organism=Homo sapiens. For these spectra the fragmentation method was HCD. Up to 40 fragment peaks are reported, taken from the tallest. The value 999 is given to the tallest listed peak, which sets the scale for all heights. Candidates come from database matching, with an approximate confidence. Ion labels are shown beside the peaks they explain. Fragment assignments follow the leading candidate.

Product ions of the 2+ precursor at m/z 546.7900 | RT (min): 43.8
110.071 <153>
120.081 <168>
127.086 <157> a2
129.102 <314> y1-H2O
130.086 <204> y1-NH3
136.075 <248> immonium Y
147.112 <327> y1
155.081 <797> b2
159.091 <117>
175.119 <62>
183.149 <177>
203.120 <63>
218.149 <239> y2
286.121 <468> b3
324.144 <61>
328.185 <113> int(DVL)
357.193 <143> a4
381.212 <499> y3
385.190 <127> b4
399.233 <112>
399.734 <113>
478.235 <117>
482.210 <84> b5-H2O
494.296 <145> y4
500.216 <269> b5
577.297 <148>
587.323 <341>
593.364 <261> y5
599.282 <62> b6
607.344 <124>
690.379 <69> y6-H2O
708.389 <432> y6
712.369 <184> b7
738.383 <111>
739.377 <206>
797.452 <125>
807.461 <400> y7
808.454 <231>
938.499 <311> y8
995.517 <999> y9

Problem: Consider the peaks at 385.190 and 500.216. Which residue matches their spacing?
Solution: The match is aspartate (D): gap 115.026, residue mass 115.027.

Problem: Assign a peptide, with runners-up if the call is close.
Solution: PGMVDVLYAK, 99%

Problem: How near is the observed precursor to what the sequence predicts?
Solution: The mass error is -2.8 ppm, as the calculated m/z is 546.7915.

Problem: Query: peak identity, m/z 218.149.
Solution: For m/z 218.149, the assignment is y2: the last 2 residues (AK), charge 1+.

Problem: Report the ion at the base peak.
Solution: What appears at m/z 995.517 is y9, namely the last 9 residues (GMVDVLYAK), charge 1+.

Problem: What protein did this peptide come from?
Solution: Activating signal cointegrator 1 complex subunit 1 (ASCC1, Q8N9N2), residues 259 to 268.